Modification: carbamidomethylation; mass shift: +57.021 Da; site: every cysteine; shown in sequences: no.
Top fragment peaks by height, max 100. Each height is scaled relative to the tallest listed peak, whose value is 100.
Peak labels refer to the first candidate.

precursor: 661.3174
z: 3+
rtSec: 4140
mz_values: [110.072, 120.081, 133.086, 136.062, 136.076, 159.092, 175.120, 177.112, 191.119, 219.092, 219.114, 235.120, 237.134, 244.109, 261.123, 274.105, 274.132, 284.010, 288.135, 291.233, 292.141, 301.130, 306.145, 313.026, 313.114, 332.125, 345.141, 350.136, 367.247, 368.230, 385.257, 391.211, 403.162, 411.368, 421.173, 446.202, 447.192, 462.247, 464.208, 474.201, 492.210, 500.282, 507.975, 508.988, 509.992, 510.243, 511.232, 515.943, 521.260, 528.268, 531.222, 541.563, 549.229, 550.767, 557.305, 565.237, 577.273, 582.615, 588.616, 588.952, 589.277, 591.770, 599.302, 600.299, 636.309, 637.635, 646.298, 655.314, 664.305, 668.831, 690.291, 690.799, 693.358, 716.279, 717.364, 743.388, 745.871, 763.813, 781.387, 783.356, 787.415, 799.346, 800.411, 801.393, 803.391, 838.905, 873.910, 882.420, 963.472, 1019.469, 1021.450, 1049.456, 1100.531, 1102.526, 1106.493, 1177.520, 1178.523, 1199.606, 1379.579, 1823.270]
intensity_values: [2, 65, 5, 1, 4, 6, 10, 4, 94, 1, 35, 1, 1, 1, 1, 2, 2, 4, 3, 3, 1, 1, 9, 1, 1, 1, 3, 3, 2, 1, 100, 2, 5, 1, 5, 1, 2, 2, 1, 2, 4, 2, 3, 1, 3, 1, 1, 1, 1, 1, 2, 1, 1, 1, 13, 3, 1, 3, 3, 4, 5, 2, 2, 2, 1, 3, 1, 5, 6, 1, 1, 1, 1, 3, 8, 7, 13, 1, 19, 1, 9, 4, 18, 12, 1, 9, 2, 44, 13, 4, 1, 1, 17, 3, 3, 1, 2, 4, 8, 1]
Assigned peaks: y3+ at 385.26; a2+ at 191.12; Imm-F at 120.08; b9+ at 882.42; b2+ at 219.11; y14++ at 781.39; y7+ at 800.41; y9+ at 1100.53; y13++ at 745.87; y5+ at 557.31; y8+ at 963.47; y1+ at 175.12; b3+ at 306.15; y15++ at 838.91; y12++ at 717.36; y6+ at 743.39; Imm-W at 159.09; b4-H2O+ at 403.16; precursor-H2O+++ at 655.31; b4+ at 421.17; b15++ at 799.35; y10+ at 1199.61; Imm-Y at 136.08; y16+++ M+1 at 588.95; b10+ at 1019.47; b5+ at 492.21; y17+++ at 637.64; y16+++ at 588.62; b3-H2O+ at 288.14; int. FSD at 350.14; y10++ at 600.30; int. SDA at 274.11; y4+ at 500.28; y16-NH3++ at 873.91; b5-H2O+ at 474.20; y3-H2O+ at 367.25; Imm-H at 110.07; int. GPHV at 391.21; b11++ at 591.77; b6-H2O+ at 531.22; b8+ at 783.36; int. HV at 237.13; int. FSD-H2O at 332.13; int. PH at 235.12; y3-NH3+ at 368.23; b10++ at 510.24; int. HY at 301.13; y9++ at 550.77; y11++ at 668.83; b6+ at 549.23; int. GW at 244.11; int. GPH at 292.14
First choice: AFSDAGPHVHYGWGDPIR (confidence 0.99)
Elemental formula: C91H124N26O25; Theoretical neutral mass: 1980.9231 Da; Bonds covered: 16 of 17; Protein: Fibroblast growth factor 19 (FGF19, O95750); Protein positions: 26-43; Protein's organism: Homo sapiens; Residues the ladder does not order: P16-I17

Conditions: In terms of species, the sample is from Homo sapiens. Fragment ions were generated by HCD.